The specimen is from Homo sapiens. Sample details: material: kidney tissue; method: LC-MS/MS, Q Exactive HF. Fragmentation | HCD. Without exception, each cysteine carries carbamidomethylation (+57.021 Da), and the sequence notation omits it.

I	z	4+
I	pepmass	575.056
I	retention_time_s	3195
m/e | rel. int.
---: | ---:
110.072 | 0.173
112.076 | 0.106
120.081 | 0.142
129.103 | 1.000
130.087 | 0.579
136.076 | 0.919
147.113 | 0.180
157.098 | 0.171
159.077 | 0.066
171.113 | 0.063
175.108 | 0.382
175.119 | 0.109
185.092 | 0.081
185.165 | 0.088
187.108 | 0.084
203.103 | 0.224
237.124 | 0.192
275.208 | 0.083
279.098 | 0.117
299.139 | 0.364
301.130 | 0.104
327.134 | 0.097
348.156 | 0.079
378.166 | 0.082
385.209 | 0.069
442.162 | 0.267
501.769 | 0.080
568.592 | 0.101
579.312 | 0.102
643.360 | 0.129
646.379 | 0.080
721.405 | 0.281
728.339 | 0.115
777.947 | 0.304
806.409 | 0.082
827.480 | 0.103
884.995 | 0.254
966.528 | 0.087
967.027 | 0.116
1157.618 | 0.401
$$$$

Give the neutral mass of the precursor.
Applying (m/z − 1.00728) × 4 yields 2296.195 Da.

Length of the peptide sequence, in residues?
20 residues in total.

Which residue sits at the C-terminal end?
K (lysine).

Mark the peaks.
y(1) at 147.113; y(2) at 275.208; y(5) at 646.379; y(10) at 1157.618; y(10)++ at 579.312; y(11)++ at 643.360; y(13)++ at 721.405; y(14)++ at 777.947; y(15)++ at 827.480; y(16)++ at 884.995; y(17)++ at 966.528; b(2) at 203.103; y(1)-H2O at 129.103; y(1)-NH3 at 130.087; b(2)-H2O at 185.092; b(3)-H2O at 348.156; a(2) at 175.108; int. GV at 157.098; int. LG at 171.113; int. YD at 279.098; int. YY-CO at 299.139; int. YY at 327.134; int. YDV at 378.166; int. DVLG at 385.209; int. YYD at 442.162; imm. Y at 136.076; y(17)++ M+1 at 967.027

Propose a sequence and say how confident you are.
1. TTYYDVLGVKPNATQEELKK - secure, 99%

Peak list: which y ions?
y1, y2, y5, y10, y11, y13, y14, y15, y16 and y17.

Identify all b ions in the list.
b2.

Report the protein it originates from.
DnaJ homolog subfamily A member 1 (DNAJA1, P31689), residues 5 to 24.